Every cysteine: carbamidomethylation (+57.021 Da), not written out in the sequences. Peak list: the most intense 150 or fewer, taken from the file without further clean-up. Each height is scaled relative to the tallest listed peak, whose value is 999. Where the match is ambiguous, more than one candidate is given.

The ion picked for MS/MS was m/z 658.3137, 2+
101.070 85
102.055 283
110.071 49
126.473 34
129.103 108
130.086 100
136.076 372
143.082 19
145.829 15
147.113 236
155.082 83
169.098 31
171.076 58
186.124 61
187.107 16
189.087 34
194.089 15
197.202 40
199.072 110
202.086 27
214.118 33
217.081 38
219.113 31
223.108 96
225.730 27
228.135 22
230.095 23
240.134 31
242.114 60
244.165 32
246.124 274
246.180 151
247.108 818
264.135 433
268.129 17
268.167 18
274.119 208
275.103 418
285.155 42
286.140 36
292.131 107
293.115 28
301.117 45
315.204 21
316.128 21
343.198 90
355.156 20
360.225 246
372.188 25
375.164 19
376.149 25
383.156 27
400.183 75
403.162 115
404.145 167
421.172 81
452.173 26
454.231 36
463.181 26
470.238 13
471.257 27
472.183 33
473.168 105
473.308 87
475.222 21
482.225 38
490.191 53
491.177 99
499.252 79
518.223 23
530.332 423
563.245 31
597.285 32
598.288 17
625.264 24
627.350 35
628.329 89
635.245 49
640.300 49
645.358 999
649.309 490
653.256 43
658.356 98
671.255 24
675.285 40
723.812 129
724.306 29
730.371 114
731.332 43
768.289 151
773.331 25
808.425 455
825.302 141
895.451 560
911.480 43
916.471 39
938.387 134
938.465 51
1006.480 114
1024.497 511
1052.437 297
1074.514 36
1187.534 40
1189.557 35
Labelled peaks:
- 147.11: y1
- 246.18: y2
- 360.23: y3
- 473.31: y4
- 530.33: y5
- 645.36: y6
- 808.43: y7
- 895.45: y8
- 1024.50: y9
- 292.13: b2
- 421.17: b3
- 129.10: y1-18
- 130.09: y1-17
- 343.20: y3-17
- 628.33: y6-17
- 1006.48: y9-18
- 274.12: b2-18
- 275.10: b2-17
- 403.16: b3-18
- 404.15: b3-17
- 490.19: b4-18
- 491.18: b4-17
- 653.26: b5-18
- 768.29: b6-18
- 825.30: b7-18
- 938.39: b8-18
- 1052.44: b9-18
- 101.07: a1
- 264.14: a2
- 649.31: parent-18^2
- 186.12: internal-NV-28
- 189.09: internal-ES-28
- 199.07: internal-ES-18
- 214.12: internal-NV
- 217.08: internal-ES
- 228.14: internal-IN
- 285.16: internal-GIN
- 286.14: internal-N(deam)GI
- 293.12: internal-YE
- 400.18: internal-N(deam)GIN
- 102.06: imm E
- 136.08: imm Y
Match: QYESYN(deam)GINVK
How sure: 99%
Calculated mass: 1314.6092 Da
Matched intensity: 71%
Backbone bonds with an ion: 9 of 10
Taxon: Sordaria macrospora
Order not fixed by the main ion series: Q1-Y2

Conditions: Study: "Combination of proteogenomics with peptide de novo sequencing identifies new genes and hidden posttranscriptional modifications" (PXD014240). The sample analysed here came from Sordaria macrospora. Sample conditions: strain: R19027 (wild type); genotype: wild type; genome: PRJNA391581; material: mycelium; time: 7 days; medium: BMM liquid medium; method: trypsin digestion, pH 8. Peptides were produced with trypsin as the protease.